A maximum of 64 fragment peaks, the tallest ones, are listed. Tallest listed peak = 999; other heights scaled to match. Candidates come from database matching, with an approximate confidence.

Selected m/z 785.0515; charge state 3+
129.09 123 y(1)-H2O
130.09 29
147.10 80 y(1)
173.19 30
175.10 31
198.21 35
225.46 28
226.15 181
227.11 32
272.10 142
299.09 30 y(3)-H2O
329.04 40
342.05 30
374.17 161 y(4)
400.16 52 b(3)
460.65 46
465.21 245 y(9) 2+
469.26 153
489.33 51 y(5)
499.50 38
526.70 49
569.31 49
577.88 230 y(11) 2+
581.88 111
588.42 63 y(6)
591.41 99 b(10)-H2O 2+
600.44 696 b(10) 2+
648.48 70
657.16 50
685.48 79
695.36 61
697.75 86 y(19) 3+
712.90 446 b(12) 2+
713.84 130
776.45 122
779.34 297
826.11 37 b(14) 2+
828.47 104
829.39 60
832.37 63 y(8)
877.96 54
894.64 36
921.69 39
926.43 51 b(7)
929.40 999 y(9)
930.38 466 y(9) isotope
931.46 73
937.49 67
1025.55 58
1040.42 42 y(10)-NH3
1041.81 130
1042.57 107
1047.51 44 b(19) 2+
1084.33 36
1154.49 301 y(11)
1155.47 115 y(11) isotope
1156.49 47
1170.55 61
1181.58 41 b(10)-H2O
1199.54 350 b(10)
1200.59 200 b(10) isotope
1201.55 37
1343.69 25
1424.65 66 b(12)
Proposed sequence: FDHLRKEASDPQPEDVDGGLK (confident)
Modifications: none; Elemental formula: C101H157N29O36; Calculated monoisotopic mass: 2352.1346 Da; Mass error: -0.8 ppm; Bond coverage: 12 of 20; Source protein: F-actin-capping protein subunit alpha-1 (Capza1, P47753); Protein's organism: Mus musculus; Measured neutral mass: 2352.133 Da; Order not shown by the fragments: F1-D2, L4-E7, A8-D10, P11-Q12

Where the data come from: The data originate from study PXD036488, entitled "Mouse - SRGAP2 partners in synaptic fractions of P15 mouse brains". The sample was sourced from Mus musculus. Sample details: strain: Swiss; material: brain synaptic membrane fraction; time: postnatal day 15; extract: co-immunoprecipitation, on-bead tryptic digest. The protease here was trypsin. These are HCD spectra acquired on Orbitrap Fusion. Fragment tolerance: 0.5 m/z.